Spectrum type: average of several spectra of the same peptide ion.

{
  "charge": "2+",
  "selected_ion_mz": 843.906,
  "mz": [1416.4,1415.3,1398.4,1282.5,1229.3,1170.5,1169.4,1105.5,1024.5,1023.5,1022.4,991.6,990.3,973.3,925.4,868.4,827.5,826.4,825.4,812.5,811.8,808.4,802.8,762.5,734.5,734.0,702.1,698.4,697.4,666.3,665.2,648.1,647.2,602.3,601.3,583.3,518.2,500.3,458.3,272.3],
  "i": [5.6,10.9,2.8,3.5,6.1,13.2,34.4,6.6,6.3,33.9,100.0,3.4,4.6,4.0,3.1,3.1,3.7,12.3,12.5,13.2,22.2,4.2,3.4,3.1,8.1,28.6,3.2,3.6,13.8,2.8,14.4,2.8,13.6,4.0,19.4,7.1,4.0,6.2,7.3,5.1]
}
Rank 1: YGPSLM[Oxidation]PGGNPAAWPR, almost certain, 99%
Modifications: oxidation on M6
Elemental formula: C76H111N21O21S
Cleavages seen: 9 of 15
Source protein: 6-phosphogluconate dehydrogenase, decarboxylating (SPBC660.16, P78812)
Residues whose order the peaks leave open: Y1-G2, P3-S4, G9-N10, P11-A13, P15-R16
Ion assignments:
272.3  y2
458.3  y3
500.3  b5-H2O
518.2  b5
583.3  y5-NH3
647.2  b6-H2O
648.1  b6-H2O+i
665.2  b6
666.3  b6+i
697.4  y6
698.4  y6+i
734.0  y14^2
868.4  y8
925.4  y9
973.3  b10-NH3
990.3  b10
1022.4  y10
1023.5  y10+i
1169.4  y11
1170.5  y11+i
1229.3  b13
1282.5  y12
1398.4  b14-NH3
1415.3  b14
1416.4  b14+i

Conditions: The specimen is from Schizosaccharomyces pombe. Fragmentation: CID. The fragment scans are low resolution (about ±0.5 m/z).